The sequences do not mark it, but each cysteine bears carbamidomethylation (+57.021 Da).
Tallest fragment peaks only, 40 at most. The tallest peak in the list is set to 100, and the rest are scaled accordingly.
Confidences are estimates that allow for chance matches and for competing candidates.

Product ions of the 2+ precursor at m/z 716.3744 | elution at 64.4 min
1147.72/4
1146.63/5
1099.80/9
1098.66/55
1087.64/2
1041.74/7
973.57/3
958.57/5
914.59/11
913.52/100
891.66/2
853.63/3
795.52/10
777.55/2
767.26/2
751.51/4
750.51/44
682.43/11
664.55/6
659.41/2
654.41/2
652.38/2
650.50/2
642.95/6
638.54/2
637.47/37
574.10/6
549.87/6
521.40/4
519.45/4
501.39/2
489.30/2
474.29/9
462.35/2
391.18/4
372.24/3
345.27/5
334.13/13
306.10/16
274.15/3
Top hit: FWGKYLYEVAR
Estimated confidence: very strong, 99%
PTMs: none | Error: -0.3 ppm | Bonds covered: 8 of 10 | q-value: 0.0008
Ion assignments: 345.27 = y3; 474.29 = y4; 637.47 = y5; 750.51 = y6; 913.52 = y7; 1041.74 = y8; 521.40 = y8^2+; 1098.66 = y9; 549.87 = y9^2+; 642.95 = y10^2+; 334.13 = b2; 391.18 = b3; 519.45 = b4; 682.43 = b5; 795.52 = b6; 958.57 = b7; 1087.64 = b8; 501.39 = b4-18; 664.55 = b5-18; 777.55 = b6-18; 306.10 = a2; 654.41 = a5; 638.54 = y5 iso1; 751.51 = y6 iso1; 914.59 = y7 iso1; 1099.80 = y9 iso1

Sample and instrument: The biological source of the sample is Ovis aries. Sample details: strain: Ile-de-France; material: granulosa cells from preovulatory follicles; fraction: gel band 2. Digest: trypsin. Data acquired on LTQ Orbitrap Velos. Expect fragment mass errors of up to 0.5 m/z.